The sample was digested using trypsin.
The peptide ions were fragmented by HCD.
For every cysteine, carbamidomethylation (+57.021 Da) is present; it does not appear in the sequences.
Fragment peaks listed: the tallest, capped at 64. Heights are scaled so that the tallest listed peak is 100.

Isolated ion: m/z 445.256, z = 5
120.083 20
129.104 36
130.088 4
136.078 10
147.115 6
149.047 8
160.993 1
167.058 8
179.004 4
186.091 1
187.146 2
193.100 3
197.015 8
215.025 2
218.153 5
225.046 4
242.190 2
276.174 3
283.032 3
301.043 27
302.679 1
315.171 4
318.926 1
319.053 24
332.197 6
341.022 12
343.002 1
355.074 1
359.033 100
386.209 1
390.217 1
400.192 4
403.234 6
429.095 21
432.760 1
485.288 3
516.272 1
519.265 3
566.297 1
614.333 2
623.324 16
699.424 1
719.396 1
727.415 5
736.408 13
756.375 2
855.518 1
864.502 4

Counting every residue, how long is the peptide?
Residues: 19.

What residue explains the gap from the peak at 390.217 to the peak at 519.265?
The gap comes to 129.048. The residue that fits is glutamate (E), residue mass 129.043.

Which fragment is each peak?
120.083 → Imm-F
129.104 → y1-H2O
130.088 → y1-NH3
136.078 → Imm-Y
147.115 → y1
218.153 → y2
276.174 → b2
315.171 → y3-NH3
332.197 → y3
386.209 → y4-NH3
390.217 → b3
403.234 → y4
432.760 → y8²⁺
485.288 → RNIT internal
516.272 → b8²⁺
519.265 → b4
566.297 → y5
614.333 → b5-H2O
623.324 → y6
736.408 → y7
864.502 → y8

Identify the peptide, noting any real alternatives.
FKNELERNITIKLGYANAK
Match probability: 99%

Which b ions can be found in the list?
b2, b3, b4 and b8.